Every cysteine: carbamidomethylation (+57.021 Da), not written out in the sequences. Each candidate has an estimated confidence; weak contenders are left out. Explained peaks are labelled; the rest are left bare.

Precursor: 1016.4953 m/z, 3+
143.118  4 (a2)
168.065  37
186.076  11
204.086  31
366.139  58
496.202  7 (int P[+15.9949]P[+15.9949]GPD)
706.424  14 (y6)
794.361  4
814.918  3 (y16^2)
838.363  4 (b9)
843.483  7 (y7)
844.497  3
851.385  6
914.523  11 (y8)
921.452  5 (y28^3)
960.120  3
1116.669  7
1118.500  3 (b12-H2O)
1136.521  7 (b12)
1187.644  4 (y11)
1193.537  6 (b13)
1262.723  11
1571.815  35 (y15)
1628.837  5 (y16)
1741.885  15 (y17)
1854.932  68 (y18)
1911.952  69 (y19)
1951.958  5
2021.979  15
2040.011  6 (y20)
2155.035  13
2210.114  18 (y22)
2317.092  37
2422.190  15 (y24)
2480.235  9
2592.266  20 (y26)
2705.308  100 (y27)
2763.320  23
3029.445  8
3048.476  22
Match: GLDGP[+15.9949]P[+15.9949]GPDGLQGP[+15.9949]P[+15.9949]GP[+15.9949]P[+15.9949]GTSSVAHGFLITR
Confidence: 0.35
Other candidates: something unlisted (0.65)
Observed mass: 3046.464 Da

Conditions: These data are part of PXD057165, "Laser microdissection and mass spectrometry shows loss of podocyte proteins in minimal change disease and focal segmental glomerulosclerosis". Material from Homo sapiens was analysed. Conditions of this sample: material: kidney glomeruli (laser-microdissected, FFPE biopsy); clinical group: control (time zero kidney transplant). The digestion used trypsin. Spectrometer: Q Exactive.